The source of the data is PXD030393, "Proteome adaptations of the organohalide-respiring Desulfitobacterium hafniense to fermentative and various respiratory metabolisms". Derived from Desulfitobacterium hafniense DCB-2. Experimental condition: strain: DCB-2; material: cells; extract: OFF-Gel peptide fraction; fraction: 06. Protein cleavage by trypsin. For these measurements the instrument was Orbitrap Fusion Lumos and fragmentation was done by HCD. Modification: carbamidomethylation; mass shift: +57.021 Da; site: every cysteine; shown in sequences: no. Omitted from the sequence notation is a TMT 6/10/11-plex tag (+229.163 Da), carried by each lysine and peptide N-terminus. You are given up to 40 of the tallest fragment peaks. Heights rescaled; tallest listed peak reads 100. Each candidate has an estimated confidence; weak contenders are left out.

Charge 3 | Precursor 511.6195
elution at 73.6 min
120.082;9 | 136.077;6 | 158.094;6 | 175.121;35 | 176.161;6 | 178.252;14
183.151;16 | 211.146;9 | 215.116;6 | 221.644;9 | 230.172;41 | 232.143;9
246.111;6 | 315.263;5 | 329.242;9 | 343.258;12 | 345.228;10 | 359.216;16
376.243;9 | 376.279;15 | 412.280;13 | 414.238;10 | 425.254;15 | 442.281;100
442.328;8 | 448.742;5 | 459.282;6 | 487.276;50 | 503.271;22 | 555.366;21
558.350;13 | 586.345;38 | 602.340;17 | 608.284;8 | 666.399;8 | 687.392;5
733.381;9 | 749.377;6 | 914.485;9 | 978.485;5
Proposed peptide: EQVM[Dioxidation]TQIPLGR - probable, 90%
Modified residues: dioxidation on M4
Monoisotopic mass: 1531.8231 Da
Precursor error: +8.8 ppm
Share of listed intensity explained: 68%
Backbone bonds with an ion: 9 of 10
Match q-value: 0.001
Measured neutral mass: 1531.837 Da
Residues whose order the peaks leave open: T5-Q6
Annotated peaks: y1-NH3 158.094, y1 175.121, int. IP-CO 183.151, int. IP 211.146, y2-NH3 215.116, y4++ 221.644, cleaved tag 230.172, y2 232.143, y3 345.228, b1 359.216, y4-NH3 425.254, y4 442.281, a2 459.282, b2 487.276, y5 555.366, a3 558.350, b3 586.345, y6-NH3 666.399, b4 749.377, b6 978.485